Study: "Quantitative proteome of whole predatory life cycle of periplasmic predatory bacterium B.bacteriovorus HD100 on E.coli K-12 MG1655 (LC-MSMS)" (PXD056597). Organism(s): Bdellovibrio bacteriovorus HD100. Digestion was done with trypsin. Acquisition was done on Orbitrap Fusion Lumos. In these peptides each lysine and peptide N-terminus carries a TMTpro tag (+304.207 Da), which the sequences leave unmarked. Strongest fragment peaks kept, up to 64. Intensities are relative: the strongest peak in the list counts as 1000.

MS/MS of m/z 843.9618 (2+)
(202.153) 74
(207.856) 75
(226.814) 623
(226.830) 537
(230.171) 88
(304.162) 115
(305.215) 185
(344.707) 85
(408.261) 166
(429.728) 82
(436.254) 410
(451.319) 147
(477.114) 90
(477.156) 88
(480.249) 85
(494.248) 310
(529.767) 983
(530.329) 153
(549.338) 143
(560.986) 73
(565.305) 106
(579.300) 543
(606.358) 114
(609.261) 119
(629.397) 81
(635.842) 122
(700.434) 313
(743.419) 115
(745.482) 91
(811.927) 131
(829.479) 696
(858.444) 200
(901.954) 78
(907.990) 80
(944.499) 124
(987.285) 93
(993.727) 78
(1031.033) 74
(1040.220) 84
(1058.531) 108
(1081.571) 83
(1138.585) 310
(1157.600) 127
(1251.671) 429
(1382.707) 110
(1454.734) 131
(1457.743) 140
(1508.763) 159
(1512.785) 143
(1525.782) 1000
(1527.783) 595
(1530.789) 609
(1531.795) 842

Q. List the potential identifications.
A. MLGHDEAVLLER
Assignment confidence: confident

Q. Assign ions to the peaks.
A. y2 = 304.162; whole tag = 305.215; a1 = 408.261; b1 = 436.254; b6(2+) = 494.248; b7(2+) = 529.767; y4 = 530.329; b2 = 549.338; b8(2+) = 579.300; b3 = 606.358; y5 = 629.397; b9(2+) = 635.842; y6 = 700.434; b4 = 743.419; y7 = 829.479; b5 = 858.444; y8 = 944.499; b7 = 1058.531; y9 = 1081.571; y10 = 1138.585; b8 = 1157.600; y11 = 1251.671

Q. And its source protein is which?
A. Protein containing CheY-like receiver (Bd2469, Q6MKD1), residues 117 to 128.

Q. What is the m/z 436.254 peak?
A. Identity of m/z 436.254: b1 - the first residue (M), charge 1+.

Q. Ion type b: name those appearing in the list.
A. b1, b2, b3, b4, b5, b6, b7, b8 and b9.

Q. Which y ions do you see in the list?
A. y2, y4, y5, y6, y7, y8, y9, y10 and y11.